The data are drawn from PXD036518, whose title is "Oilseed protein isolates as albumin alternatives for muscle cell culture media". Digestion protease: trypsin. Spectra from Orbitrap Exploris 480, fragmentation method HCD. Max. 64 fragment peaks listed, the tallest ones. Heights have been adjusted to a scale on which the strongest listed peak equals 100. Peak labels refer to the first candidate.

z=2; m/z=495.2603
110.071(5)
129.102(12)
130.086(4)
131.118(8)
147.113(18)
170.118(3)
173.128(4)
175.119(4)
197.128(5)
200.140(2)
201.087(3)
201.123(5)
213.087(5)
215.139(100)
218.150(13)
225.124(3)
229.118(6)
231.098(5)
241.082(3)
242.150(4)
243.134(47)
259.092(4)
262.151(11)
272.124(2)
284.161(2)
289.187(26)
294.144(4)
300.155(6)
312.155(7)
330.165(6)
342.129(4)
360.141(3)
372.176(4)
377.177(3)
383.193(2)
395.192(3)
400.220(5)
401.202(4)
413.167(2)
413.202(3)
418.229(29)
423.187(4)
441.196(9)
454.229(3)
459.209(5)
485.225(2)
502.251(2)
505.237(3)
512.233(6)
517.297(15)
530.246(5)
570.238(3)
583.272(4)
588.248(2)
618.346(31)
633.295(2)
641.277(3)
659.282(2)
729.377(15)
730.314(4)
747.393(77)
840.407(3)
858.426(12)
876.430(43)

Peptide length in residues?
Residue count: 9.

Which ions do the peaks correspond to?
{"147.11": "y1 +K", "218.15": "y2 +A", "289.19": "y3 +A", "418.23": "y4 +E", "517.30": "y5 +V", "618.35": "y6 +T", "747.39": "y7 +E", "876.43": "y8 +E", "243.13": "b2 +LE", "372.18": "b3 +E", "129.10": "y1-H2O", "130.09": "y1-NH3", "200.14": "y2-H2O", "201.12": "y2-NH3", "400.22": "y4-H2O", "401.20": "y4-NH3", "729.38": "y7-H2O", "858.43": "y8-H2O", "225.12": "b2-H2O", "215.14": "a2", "201.09": "int(EA)", "213.09": "int(ET-H2O)", "229.12": "int(VE)", "231.10": "int(ET)", "241.08": "int(EE-H2O)", "259.09": "int(EE)", "272.12": "int(EAA)", "300.16": "int(VEA)", "312.16": "int(ETV-H2O)", "330.17": "int(ETV)", "342.13": "int(EET-H2O)", "360.14": "int(EET)", "459.21": "int(EETV)"}

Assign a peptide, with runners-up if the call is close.
LEETVEAAK 99%

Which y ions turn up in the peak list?
y1, y2, y3, y4, y5, y6, y7 and y8.

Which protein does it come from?
(rape) hypothetical protein (BnaAnng35040D, A0A078JTB5, Brassica napus), residues 198 to 206; it is shared, with other genes numbering 3.